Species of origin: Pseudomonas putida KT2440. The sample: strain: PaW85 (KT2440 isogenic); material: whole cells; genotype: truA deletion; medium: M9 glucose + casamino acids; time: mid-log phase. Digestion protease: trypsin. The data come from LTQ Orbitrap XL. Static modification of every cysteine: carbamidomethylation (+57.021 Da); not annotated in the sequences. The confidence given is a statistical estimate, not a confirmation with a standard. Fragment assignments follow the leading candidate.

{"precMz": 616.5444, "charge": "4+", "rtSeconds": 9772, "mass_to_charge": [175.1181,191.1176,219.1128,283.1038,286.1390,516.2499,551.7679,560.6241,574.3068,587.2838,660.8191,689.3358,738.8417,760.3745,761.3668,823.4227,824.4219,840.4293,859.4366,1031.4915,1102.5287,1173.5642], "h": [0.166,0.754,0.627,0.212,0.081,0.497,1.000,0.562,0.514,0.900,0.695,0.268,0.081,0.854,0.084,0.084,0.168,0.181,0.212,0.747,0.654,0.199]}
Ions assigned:
- y1, 175.12
- y4, 574.31
- y5, 689.34
- y6, 760.37
- y7, 859.44
- y9, 1031.49
- y9++, 516.25
- y10, 1102.53
- y10++, 551.77
- y11, 1173.56
- y11++, 587.28
- y12++, 660.82
- b3-H2O, 283.10
- int FA-CO, 191.12
- int FA, 219.11
- int VEG, 286.14
Leading candidate: EGNATATNVEGVFAAGDVADHVYR
Match probability: 0.90
Also possible: none in contention
Modifications: none
Formula: C105H159N31O38
Calculated mass: 2462.1462 Da
Precursor mass error: +0.9 ppm
Explained intensity: 88%
Backbone bonds with an ion: 9 of 23
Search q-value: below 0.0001